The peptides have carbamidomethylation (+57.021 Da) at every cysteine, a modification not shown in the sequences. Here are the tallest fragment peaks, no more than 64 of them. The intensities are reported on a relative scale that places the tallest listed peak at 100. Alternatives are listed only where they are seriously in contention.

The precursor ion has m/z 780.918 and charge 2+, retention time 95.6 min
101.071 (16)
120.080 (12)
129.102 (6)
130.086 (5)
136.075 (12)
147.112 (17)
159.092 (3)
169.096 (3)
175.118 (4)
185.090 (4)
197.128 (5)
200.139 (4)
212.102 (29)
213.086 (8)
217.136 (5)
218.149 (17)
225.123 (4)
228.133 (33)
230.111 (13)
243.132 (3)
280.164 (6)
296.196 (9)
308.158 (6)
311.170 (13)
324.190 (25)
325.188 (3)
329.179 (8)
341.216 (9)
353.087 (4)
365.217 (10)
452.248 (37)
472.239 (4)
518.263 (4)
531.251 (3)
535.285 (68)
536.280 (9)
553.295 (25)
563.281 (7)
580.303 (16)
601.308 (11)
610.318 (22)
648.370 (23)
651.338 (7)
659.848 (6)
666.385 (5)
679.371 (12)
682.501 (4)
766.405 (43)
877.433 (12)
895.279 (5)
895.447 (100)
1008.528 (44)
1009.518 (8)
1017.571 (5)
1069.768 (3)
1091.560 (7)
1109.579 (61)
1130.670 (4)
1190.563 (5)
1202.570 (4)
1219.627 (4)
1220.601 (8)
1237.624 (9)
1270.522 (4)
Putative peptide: [Gln->pyro-Glu]-QIVQTIESVQSFAK
Probability: 99%
Backbone bonds with an ion: 12 of 13
Measured neutral mass: 1559.821 Da
Order taken from the database: Q1-I2
Annotated peaks: [(101.071, "immonium Q"), (120.080, "immonium F"), (129.102, "y1-H2O"), (130.086, "y1-NH3"), (147.112, "y1"), (197.128, "a2"), (200.139, "y2-H2O"), (212.102, "internal QT-H2O"), (218.149, "y2"), (225.123, "b2"), (228.133, "internal VQ"), (230.111, "internal QT"), (243.132, "internal IE"), (296.196, "a3"), (311.170, "internal VQT-H2O"), (324.190, "b3"), (329.179, "internal VQT"), (341.216, "internal IVQ"), (365.217, "y3"), (452.248, "b4"), (472.239, "internal QTIE"), (535.285, "b5-H2O"), (553.295, "b5"), (563.281, "y5-NH3"), (580.303, "y5"), (610.318, "y11-H2O^2"), (648.370, "b6-H2O"), (659.848, "y12-H2O^2"), (679.371, "y6"), (766.405, "y7"), (877.433, "y8-H2O"), (895.447, "y8"), (1008.528, "y9"), (1091.560, "b10-H2O"), (1109.579, "b10"), (1219.627, "y11-H2O"), (1220.601, "y11-NH3")]

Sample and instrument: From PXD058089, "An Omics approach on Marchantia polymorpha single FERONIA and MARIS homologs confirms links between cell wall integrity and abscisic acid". Source species: Marchantia polymorpha. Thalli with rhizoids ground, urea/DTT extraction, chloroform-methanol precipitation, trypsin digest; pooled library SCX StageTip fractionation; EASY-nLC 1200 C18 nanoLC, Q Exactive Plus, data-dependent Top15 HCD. The peptides come from proteins digested with trypsin. Data were collected with HCD fragmentation on Q Exactive Plus.